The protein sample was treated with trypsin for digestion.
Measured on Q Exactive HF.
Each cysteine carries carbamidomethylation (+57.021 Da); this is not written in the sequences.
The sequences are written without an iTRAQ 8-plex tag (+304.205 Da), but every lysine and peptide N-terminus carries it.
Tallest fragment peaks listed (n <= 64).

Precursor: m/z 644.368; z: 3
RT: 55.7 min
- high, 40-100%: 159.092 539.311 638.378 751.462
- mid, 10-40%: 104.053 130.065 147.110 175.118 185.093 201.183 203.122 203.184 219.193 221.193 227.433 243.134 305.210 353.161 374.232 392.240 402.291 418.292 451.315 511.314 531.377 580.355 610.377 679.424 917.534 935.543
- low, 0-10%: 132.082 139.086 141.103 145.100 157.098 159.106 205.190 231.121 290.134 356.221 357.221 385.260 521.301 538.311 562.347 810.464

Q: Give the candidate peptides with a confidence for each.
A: {"SFVLPSWMVEK": "99%"}

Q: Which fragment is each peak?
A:
159.092	immonium W
638.378	b3
751.462	b4
539.311	b2
451.315	y1
104.053	immonium M
580.355	y2
679.424	y3
917.534	b6-H2O
305.210	tag ion
185.093	int. PS
610.377	a3
392.240	b1
511.314	a2
935.543	b6
810.464	y4
521.301	b2-H2O
157.098	int. PS-CO
562.347	y2-H2O

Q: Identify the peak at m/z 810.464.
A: m/z 810.464 represents y4, namely the last 4 residues (MVEK), charge 1+.

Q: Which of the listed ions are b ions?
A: b1, b2, b3, b4 and b6.

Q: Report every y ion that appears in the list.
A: y1, y2, y3 and y4.